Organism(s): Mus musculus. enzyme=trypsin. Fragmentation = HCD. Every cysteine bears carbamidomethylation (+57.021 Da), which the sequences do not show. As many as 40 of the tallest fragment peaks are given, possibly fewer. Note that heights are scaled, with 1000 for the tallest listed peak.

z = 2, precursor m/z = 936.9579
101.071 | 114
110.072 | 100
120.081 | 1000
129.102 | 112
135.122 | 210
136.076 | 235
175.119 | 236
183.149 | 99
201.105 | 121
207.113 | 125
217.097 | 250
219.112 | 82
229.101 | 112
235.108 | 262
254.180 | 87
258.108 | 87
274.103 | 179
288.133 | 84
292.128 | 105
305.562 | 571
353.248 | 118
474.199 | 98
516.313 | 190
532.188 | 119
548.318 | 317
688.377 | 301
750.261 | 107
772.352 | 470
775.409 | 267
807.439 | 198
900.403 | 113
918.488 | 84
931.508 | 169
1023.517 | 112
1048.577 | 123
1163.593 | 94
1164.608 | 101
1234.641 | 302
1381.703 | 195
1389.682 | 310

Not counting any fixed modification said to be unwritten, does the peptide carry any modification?
Yes, this peptide has a heavy SILAC label on K16.

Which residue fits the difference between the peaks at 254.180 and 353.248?
The gap amounts to 99.068; the matching residue is valine (V) at residue mass 99.068.

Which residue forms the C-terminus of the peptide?
Residue: lysine (K).

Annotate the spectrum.
Imm-F 120.08, y10 1234.64, b2 235.11, b2-18 217.10, Imm-Y 136.08, y1-18 135.12, y6 807.44, y11 1381.70, y4 516.31, int SAD 274.10, a2 207.11, y8 1048.58, y3 353.25, Imm-Q 101.07, int YQ 292.13, b5-18 474.20, y9 1163.59, y2 254.18, int ADA 258.11, b3-18 288.13, int AF 219.11

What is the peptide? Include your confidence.
FSADAFADQLYQYVTK[+6.0201]
Estimated probability: 0.99
Competing matches: none